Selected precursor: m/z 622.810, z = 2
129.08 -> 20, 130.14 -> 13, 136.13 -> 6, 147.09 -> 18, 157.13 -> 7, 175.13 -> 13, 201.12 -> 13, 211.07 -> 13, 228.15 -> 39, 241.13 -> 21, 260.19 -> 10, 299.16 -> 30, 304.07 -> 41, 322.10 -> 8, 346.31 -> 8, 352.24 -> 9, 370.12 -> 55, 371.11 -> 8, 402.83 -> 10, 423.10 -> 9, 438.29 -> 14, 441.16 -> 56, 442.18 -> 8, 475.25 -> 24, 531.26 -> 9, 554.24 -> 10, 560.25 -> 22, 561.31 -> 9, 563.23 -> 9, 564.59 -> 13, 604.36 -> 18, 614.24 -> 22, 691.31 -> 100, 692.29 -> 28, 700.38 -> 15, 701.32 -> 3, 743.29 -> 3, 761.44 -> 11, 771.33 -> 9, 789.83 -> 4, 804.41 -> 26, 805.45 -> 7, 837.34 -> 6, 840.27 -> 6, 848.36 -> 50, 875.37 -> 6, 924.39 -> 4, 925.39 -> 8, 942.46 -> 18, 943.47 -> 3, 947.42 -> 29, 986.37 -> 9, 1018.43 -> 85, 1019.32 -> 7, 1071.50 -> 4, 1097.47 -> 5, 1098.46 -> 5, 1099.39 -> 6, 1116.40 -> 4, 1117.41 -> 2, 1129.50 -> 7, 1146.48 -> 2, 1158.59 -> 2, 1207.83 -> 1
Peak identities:
y1: 147.09
y4: 475.25
y5: 604.36
y6: 691.31
y6^2+: 346.31
y7: 804.41
y7^2+: 402.83
y8: 875.37
y8^2+: 438.29
b2: 241.13
b3: 370.12
b4: 441.16
b5: 554.24
b9: 942.46
b10: 1098.46
y1-H2O: 129.08
b3-H2O: 352.24
b4-H2O: 423.10
b9-H2O: 924.39
b9-NH3: 925.39
b3 isotope: 371.11
b4 isotope: 442.18
y6 isotope: 692.29
y7 isotope: 805.45
b9 isotope: 943.47
Candidate: [-17.0265]-QEEAISEATRK - 0.99
PTMs: cyclisation to pyroglutamate on the N-terminus
Elemental formula: C51H85N15O21
Share of listed intensity explained: 47%
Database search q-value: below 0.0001
Observed mass: 1243.605 Da
Stretches of unproven order: Q1-E2, A8-T9

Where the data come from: Proteolysis: trypsin. How were the spectra acquired? On Orbitrap Fusion, using HCD. Fragment m/z values are accurate only to about 0.5.